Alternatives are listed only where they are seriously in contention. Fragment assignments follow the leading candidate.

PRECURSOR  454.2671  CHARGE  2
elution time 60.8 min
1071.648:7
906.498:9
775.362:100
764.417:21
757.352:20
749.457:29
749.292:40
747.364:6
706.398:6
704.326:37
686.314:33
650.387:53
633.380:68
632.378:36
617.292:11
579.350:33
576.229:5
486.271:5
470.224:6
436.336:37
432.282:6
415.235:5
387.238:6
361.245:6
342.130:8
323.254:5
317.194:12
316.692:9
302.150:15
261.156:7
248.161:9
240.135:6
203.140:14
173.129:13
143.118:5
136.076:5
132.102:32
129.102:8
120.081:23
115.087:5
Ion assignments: y2 +TK = 248.161 | y3 +L = 361.245 | y4 +A = 432.282 | y5 +F = 579.350 | y6 +A = 650.387 | y7 +V = 749.457 | y1-H2O = 129.102 | y6-H2O = 632.378 | y6-H2O^2 = 316.692 | b3-H2O = 240.135 | immonium F = 120.081
Candidate: GTVAFALTK - 0.99
Modified residues: none | Molecular formula: C42H70N10O12 | Monoisotopic mass: 906.5175 Da | Precursor error: +2.4 ppm | Explained intensity: 29% | Bonds covered: 6 of 8 | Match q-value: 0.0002 | From protein: Inositol-pentakisphosphate 2-kinase (IPPK, Q9H8X2) | Location: 382-390 | Taxon: Homo sapiens

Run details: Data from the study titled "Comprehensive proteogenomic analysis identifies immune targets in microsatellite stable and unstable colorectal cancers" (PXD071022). The specimen is from Homo sapiens. Enzyme: none (no digestion step). Mass spectrometer used: Orbitrap Ascend.